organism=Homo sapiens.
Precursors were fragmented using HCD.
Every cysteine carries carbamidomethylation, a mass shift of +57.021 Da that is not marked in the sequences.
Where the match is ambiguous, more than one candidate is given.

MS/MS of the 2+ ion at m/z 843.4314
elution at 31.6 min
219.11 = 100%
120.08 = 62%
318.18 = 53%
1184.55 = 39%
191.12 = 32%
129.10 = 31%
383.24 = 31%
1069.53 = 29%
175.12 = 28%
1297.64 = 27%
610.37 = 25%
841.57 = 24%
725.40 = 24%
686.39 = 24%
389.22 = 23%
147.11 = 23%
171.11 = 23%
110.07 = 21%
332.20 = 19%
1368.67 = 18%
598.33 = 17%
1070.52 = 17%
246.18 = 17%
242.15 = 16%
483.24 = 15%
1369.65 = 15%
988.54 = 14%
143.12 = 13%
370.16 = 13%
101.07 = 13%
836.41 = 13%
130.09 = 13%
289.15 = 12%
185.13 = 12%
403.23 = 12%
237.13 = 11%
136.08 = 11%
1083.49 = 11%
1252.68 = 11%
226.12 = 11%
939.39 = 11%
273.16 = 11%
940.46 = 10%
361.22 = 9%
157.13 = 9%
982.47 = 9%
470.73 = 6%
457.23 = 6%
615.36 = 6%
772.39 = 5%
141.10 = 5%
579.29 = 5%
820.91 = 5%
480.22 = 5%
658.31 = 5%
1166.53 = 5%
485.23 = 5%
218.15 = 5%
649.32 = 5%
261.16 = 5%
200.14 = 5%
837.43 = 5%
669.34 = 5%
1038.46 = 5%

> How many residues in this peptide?
15 residues.

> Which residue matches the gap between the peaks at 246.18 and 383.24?
Gap: 137.06 | Match: histidine (H) | Residue mass: 137.06

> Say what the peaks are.
147.11 → y1+
246.18 → y2+
383.24 → y3+
610.37 → y5+
725.40 → y6+
1069.53 → y9+
1184.55 → y10+
1297.64 → y11+
649.32 → y11++
1368.67 → y12+
219.11 → b2+
318.18 → b3+
389.22 → b4+
129.10 → y1-H2O+
130.09 → y1-NH3+
836.41 → y7-NH3+
483.24 → y8-NH3++
1166.53 → y10-H2O+
191.12 → a2+
361.22 → a4+
143.12 → int AV-CO
157.13 → int AL-CO
171.11 → int AV
185.13 → int AL
237.13 → int HV
242.15 → int AVA
101.07 → imm. Q
110.07 → imm. H
120.08 → imm. F

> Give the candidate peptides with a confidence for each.
FAVALDSEQN(+0.98)NIHVK
Assignment confidence: highly likely